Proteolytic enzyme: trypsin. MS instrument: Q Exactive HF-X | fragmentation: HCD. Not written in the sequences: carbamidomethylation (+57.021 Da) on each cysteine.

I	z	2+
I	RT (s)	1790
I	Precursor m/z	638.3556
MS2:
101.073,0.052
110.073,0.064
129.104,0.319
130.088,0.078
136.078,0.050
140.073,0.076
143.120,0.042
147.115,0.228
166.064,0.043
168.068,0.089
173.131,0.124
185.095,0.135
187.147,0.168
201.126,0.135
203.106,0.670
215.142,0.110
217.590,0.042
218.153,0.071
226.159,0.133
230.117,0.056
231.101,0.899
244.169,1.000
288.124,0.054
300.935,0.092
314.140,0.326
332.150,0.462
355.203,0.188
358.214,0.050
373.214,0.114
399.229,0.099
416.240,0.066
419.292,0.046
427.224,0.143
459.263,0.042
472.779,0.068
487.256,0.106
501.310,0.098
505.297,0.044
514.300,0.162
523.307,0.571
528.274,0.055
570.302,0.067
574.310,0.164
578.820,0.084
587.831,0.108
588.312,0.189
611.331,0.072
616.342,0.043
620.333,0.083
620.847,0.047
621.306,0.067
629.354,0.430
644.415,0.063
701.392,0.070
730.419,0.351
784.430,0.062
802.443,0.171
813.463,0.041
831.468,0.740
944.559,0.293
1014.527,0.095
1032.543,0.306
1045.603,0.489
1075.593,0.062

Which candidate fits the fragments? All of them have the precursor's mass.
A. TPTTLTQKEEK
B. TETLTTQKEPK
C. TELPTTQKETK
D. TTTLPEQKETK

TETLTTQKEPK, choice B.

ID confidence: firm, 99%
Explained peaks: 147.115 -> y1, 244.169 -> y2, 373.214 -> y3, 501.310 -> y4, 730.419 -> y6, 831.468 -> y7, 416.240 -> y7^2+, 944.559 -> y8, 472.779 -> y8^2+, 1045.603 -> y9, 523.307 -> y9^2+, 587.831 -> y10^2+, 231.101 -> b2, 332.150 -> b3, 1032.543 -> b9, 129.104 -> y1-H2O, 130.088 -> y1-NH3, 226.159 -> y2-H2O, 355.203 -> y3-H2O, 813.463 -> y7-H2O, 514.300 -> y9-H2O^2+, 578.820 -> y10-H2O^2+, 314.140 -> b3-H2O, 427.224 -> b4-H2O, 528.274 -> b5-H2O, 1014.527 -> b9-H2O, 203.106 -> a2, 629.354 -> precursor-H2O^2+, 187.147 -> internal-TL-CO, 215.142 -> internal-TL, 230.117 -> internal-TQ, 358.214 -> internal-TQK, 459.263 -> internal-TTQK, 487.256 -> internal-TQKE, 101.073 -> imm. Q